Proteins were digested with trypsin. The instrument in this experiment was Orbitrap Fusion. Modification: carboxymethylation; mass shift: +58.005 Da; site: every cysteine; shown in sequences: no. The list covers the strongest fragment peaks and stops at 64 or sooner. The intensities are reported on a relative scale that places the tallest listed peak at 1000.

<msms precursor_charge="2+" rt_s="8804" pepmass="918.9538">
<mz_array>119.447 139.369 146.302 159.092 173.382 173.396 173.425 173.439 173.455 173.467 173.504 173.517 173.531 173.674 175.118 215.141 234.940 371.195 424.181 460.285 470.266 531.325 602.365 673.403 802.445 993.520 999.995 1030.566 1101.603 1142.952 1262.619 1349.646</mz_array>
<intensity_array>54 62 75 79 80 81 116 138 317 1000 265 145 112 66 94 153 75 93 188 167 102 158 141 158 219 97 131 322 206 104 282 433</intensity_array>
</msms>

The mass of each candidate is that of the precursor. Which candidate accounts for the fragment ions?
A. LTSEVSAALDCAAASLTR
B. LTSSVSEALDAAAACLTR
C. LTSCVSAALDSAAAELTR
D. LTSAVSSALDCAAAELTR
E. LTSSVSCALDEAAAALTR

(E)
The b and y ion matches total 2 for A, 4 for B, 2 for C, 2 for D and 11 for E.

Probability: 0.99
Ion assignments:
  1349.646 y13
  1030.566 y10
  1262.619 y12
  802.445 y8
  1101.603 y11
  460.285 y4
  673.403 y7
  531.325 y5
  215.141 b2
  602.365 y6
  470.266 b5-H2O
  175.118 y1
  371.195 b4-H2O